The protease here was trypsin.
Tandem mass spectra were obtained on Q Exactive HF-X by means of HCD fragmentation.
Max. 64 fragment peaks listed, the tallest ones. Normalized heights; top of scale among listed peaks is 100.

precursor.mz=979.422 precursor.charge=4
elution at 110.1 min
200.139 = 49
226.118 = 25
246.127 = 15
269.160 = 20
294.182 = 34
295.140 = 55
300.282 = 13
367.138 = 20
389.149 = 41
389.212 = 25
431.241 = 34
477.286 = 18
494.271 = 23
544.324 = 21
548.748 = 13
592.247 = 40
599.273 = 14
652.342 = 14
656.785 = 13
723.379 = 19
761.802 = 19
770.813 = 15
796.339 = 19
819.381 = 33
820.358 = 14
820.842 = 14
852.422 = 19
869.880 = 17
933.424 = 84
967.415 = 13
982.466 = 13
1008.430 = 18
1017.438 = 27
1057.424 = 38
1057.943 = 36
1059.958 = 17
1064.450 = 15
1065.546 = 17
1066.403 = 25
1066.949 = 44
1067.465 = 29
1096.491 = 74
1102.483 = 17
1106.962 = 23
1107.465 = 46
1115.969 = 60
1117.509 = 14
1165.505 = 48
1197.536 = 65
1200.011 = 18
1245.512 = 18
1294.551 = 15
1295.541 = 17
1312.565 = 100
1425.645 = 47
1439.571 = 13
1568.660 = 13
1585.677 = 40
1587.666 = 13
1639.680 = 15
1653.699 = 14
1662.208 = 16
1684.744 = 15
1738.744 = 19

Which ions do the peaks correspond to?
y10 1312.565
y7 933.424
y8 1096.491
y9 1197.536
b19++ 1115.969
b2 200.139
b20++ 1165.505
y11 1425.645
b19-H2O++ M+1 1107.465
C[Carbamidomethyl]LD internal 389.149
y12 1585.677
b5 592.247
b18-H2O++ 1057.424
y2 294.182
y3 431.241
y6 819.381
b18-H3PO4++ 1017.438
PQ internal 226.118
b19-H2O++ 1106.962
b5-H3PO4 494.271
y4 544.324
b3-H3PO4 269.160
b3 367.138
b21++ 1245.512
y10-NH3 1295.541
y27++ 1662.208
y13 1684.744
y10-H2O 1294.551
y9++ 599.273
y10++ 656.785
y12-NH3 1568.660
y8++ 548.748

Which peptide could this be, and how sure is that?
AKS[Phospho]PQPPVEEEDEHFDDTVVC[Carbamidomethyl]LDTYNC[Carbamidomethyl]DLHFK (confidence 0.99)

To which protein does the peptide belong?
Heterogeneous nuclear ribonucleoprotein U (HNRNPU, Q00839), residues 269 to 300.

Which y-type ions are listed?
y2, y3, y4, y6, y7, y8, y9, y10, y11, y12, y13 and y27.

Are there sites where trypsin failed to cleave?
1, namely after K2.